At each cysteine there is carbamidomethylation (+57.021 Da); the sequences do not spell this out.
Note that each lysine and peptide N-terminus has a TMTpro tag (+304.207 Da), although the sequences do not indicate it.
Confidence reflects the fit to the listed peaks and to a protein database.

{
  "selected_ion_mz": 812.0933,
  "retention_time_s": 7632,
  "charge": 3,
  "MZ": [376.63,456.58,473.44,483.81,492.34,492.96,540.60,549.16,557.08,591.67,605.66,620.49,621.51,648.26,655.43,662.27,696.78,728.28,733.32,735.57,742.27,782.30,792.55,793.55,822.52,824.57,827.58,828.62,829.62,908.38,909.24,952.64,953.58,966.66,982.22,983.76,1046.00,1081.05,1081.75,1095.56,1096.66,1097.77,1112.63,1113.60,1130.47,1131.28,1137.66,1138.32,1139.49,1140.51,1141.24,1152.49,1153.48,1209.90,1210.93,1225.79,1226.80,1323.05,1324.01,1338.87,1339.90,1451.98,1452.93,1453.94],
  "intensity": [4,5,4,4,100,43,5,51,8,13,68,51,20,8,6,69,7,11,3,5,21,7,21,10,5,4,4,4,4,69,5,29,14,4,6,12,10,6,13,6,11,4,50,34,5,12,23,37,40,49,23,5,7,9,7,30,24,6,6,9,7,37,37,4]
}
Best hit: RGPGPVDLLLCCGDFQAVR
Assignment confidence: very high
Molecular formula: C99[13C]7H173N29[15N]2O30S2 | Mass error: -0.0 ppm | Bonds covered: 10 of 18 | Species: Homo sapiens | Measured neutral mass: 2433.258 Da | Residues whose order the peaks leave open: R1-D7, A17-R19
Assignments: b7(2+) (492.34); b14(2+) (908.38); b10(2+) (662.27); b9(2+) (605.66); y5 (620.49); b8(2+) (549.16); y9 (1112.63); y12 (1451.98); y12 13C (1452.93); y9 13C (1113.60); y10 (1225.79); y8 (952.64); y10 13C (1226.80); b11(2+) (742.27); y7 (792.55); y5 13C (621.51); y8 13C (953.58); b7 (983.76); b8 (1096.66); y7 13C (793.55); b16(2+) (1046.00); y11 (1338.87); b9 (1209.90); y9(2+) (557.08); y11 13C (1339.90); b9 13C (1210.93); y9-NH3 (1095.56); b10 (1323.05); y6 (735.57); b7-NH3 (966.66); y14-H2O(2+) (824.57); y4 (473.44); b8 13C (1097.77)

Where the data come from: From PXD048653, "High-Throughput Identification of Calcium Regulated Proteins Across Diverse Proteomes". Species: Homo sapiens. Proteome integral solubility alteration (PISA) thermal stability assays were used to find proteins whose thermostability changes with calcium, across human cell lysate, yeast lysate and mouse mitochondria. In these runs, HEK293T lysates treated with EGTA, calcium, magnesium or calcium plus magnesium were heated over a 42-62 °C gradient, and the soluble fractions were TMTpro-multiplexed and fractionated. Sample conditions: strain: HEK293T; material: cell lysate, soluble fraction after heating; treatment: thermal gradient 42-62 °C (PISA). The protease used was trypsin. Peptides were fragmented with CID and the spectra were recorded on Orbitrap Eclipse. Fragment tolerance: 0.5 m/z.